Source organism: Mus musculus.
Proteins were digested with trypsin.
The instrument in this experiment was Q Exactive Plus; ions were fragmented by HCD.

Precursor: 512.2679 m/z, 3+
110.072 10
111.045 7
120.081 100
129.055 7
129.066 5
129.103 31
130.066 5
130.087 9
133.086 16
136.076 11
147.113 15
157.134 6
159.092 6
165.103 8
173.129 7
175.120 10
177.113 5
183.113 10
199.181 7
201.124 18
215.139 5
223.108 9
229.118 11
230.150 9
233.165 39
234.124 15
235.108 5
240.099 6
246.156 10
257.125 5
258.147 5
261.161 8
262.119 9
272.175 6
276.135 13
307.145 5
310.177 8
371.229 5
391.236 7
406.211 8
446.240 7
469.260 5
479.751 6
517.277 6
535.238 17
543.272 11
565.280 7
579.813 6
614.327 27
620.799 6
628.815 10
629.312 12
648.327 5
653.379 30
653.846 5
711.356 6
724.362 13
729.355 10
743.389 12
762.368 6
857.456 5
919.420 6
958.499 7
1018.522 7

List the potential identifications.
LFQQFQSIHMQK - 0.99

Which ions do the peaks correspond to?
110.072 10 imm(H)
111.045 7 unassigned
120.081 100 imm(F)
129.055 7 unassigned
129.066 5 unassigned
129.103 31 y1-H2O
130.066 5 unassigned
130.087 9 y1-NH3
133.086 16 unassigned
136.076 11 unassigned
147.113 15 y1
157.134 6 unassigned
159.092 6 unassigned
165.103 8 unassigned
173.129 7 unassigned
175.120 10 unassigned
177.113 5 unassigned
183.113 10 unassigned
199.181 7 unassigned
201.124 18 unassigned
215.139 5 unassigned
223.108 9 unassigned
229.118 11 unassigned
230.150 9 unassigned
233.165 39 a2
234.124 15 unassigned
235.108 5 unassigned
240.099 6 unassigned
246.156 10 unassigned
257.125 5 unassigned
258.147 5 y2-NH3
261.161 8 b2
262.119 9 unassigned
272.175 6 unassigned
276.135 13 unassigned
307.145 5 unassigned
310.177 8 unassigned
371.229 5 unassigned
391.236 7 unassigned
406.211 8 y3
446.240 7 unassigned
469.260 5 unassigned
479.751 6 unassigned
517.277 6 b4
535.238 17 unassigned
543.272 11 y4
565.280 7 y9-NH3++
579.813 6 unassigned
614.327 27 unassigned
620.799 6 unassigned
628.815 10 y10-H2O++
629.312 12 y10-NH3++
648.327 5 unassigned
653.379 30 unassigned
653.846 5 unassigned
711.356 6 y11++
724.362 13 unassigned
729.355 10 unassigned
743.389 12 y6
762.368 6 unassigned
857.456 5 unassigned
919.420 6 unassigned
958.499 7 unassigned
1018.522 7 y8

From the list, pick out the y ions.
y1, y3, y4, y6, y8 and y11.